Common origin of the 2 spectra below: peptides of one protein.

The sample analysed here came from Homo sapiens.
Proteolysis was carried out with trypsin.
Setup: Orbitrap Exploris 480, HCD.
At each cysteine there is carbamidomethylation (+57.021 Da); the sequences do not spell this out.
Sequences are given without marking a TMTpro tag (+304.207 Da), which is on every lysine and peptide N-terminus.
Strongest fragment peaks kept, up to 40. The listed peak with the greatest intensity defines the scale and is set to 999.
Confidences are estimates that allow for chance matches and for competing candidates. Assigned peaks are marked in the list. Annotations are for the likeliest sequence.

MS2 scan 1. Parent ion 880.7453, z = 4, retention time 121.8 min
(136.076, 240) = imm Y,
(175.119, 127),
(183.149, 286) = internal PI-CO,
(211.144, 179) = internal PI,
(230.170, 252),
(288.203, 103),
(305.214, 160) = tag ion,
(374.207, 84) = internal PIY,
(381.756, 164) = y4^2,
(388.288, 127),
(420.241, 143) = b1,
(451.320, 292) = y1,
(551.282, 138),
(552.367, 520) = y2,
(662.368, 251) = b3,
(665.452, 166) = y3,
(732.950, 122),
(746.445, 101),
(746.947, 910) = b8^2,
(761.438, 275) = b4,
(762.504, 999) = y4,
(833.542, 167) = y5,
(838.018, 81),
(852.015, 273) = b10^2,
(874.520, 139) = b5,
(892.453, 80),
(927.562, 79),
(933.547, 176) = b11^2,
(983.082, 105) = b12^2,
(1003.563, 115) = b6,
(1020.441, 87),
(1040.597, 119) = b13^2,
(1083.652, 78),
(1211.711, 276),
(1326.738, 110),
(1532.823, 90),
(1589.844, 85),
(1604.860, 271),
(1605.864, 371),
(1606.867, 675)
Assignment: DIEVLEGKPIYVDCYGNLAPLTK [near certain, 99%]

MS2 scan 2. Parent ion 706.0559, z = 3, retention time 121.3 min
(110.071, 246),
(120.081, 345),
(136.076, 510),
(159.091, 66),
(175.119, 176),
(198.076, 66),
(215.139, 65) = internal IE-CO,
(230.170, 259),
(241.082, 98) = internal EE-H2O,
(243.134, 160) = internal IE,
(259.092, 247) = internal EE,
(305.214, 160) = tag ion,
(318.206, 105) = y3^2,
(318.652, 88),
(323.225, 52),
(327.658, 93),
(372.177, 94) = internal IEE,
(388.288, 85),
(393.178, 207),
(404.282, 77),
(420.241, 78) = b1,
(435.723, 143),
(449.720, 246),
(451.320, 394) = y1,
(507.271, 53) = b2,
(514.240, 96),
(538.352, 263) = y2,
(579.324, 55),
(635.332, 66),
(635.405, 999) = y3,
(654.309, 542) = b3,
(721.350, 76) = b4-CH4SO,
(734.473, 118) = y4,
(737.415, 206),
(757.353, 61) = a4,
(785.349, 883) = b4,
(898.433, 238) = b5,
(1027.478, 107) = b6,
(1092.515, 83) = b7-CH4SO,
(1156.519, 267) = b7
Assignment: DSM(ox)MIEELLVPSK [near certain, 99%]

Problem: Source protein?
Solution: Ankyrin-3 (ANK3, Q12955).